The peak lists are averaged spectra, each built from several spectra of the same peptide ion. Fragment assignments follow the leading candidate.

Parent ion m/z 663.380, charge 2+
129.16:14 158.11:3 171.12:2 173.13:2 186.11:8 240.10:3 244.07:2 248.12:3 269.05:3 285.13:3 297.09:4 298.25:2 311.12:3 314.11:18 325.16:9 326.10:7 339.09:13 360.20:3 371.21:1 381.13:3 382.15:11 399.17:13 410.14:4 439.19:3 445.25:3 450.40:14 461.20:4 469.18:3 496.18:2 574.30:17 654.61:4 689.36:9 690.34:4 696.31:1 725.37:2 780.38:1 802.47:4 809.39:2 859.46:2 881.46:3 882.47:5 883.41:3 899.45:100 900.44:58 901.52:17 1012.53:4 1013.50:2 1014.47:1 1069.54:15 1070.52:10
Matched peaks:
m/z 360.20: y3
m/z 461.20: y4
m/z 574.30: y5
m/z 689.36: y6
m/z 802.47: y7
m/z 899.45: y8
m/z 450.40: y8++
m/z 1012.53: y9
m/z 1069.54: y10
m/z 129.16: b2
m/z 314.11: b4
m/z 158.11: y1-NH3
m/z 285.13: y2-H2O
m/z 881.46: y8-H2O
m/z 882.47: y8-NH3
m/z 240.10: b3-NH3
m/z 297.09: b4-NH3
m/z 410.14: b5-NH3
m/z 399.17: a5
m/z 496.18: a6
m/z 690.34: y6 M+1
m/z 883.41: y8-NH3 M+1
m/z 900.44: y8 M+1
m/z 1013.50: y9 M+1
m/z 1070.52: y10 M+1
Peptide call: GAQGLPIDLTGKR
Match confidence: high
Other contenders: none found
Modified residues: none | Formula: C57H100N18O18 | Intensity explained: 74% | Bonds covered: 9 of 12 | Stretches of unproven order: G1-A2, G11-R13

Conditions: organism=Zea mays. Fragmented using HCD. Fragment masses are of low resolution, good to about 0.5 m/z.